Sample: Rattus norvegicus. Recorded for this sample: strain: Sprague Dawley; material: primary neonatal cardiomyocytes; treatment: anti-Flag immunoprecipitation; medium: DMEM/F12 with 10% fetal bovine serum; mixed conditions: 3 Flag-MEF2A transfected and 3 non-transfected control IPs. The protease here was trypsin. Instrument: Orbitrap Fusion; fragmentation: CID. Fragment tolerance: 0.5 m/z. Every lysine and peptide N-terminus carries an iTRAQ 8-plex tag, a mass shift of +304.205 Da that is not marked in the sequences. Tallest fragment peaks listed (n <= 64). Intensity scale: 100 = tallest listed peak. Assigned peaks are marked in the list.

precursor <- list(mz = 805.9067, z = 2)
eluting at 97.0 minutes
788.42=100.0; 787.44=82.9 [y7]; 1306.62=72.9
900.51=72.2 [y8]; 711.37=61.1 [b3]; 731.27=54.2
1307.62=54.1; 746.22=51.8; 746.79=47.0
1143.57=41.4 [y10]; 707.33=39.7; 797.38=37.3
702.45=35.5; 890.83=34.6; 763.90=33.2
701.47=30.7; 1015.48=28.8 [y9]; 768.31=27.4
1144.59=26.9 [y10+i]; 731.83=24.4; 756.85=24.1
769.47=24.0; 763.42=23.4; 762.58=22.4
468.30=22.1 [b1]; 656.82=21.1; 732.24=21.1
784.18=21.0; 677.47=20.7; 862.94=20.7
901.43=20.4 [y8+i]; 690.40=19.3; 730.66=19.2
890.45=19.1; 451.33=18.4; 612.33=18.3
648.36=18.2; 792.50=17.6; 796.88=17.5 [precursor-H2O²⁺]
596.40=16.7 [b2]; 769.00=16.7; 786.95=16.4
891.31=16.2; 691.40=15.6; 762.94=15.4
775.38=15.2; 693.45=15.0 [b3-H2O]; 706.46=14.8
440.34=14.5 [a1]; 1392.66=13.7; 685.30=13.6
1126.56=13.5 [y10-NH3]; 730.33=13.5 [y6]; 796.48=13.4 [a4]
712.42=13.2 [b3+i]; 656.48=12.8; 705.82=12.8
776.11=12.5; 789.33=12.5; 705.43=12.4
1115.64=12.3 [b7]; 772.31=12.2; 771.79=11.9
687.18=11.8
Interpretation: YQDLGAYYSAR
Reliability: confident, 99%
Modified residues: only the fixed ones
Chemical formula: C66[13C]7H107N18[15N]O22
Mass error: -3.4 ppm
Explained intensity: 29%
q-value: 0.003
Protein match: NADH dehydrogenase [ubiquinone] 1 beta subcomplex subunit 10 (Ndufb10, A6HCX0)
Species: Rattus norvegicus
Stretches of unproven order: A6-Y7, Y8-R11